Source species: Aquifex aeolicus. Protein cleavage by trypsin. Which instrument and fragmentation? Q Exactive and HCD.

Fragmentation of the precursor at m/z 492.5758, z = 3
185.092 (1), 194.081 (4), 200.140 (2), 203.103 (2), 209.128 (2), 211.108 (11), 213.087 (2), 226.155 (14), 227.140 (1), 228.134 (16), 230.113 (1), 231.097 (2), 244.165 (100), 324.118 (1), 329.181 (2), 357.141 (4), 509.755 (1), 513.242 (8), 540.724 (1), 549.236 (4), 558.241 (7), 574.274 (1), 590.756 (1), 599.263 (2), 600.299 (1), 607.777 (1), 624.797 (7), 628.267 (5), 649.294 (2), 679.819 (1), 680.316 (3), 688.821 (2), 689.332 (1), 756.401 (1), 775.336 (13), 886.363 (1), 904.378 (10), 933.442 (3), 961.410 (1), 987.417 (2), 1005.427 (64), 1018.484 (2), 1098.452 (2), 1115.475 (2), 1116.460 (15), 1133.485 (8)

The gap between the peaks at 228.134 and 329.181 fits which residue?
The gap equals 101.047 and corresponds to threonine (T), which has a residue mass of 101.048.

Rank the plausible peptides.
VQTEFDRPGSDPK - 99%

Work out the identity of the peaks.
{"y2": 244.165, "y6": 600.299, "y7": 756.401, "y9++": 509.755, "y10++": 574.274, "y11++": 624.797, "y12++": 688.821, "b2": 228.134, "b3": 329.181, "y2-H2O": 226.155, "y2-NH3": 227.140, "y12-H2O++": 679.819, "y12-NH3++": 680.316, "b2-NH3": 211.108, "b11-H2O++": 607.777, "a2": 200.140, "int DP-CO": 185.092, "int TE-CO": 203.103, "int DP": 213.087, "int QT": 230.113, "int TE": 231.097, "int PGSD": 357.141}

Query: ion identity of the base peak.
The identity of the m/z 244.165 peak is y2: the last 2 residues (PK), charge 1+.

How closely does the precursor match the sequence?
From the calculated m/z, 492.5757, an error of +0.2 ppm follows.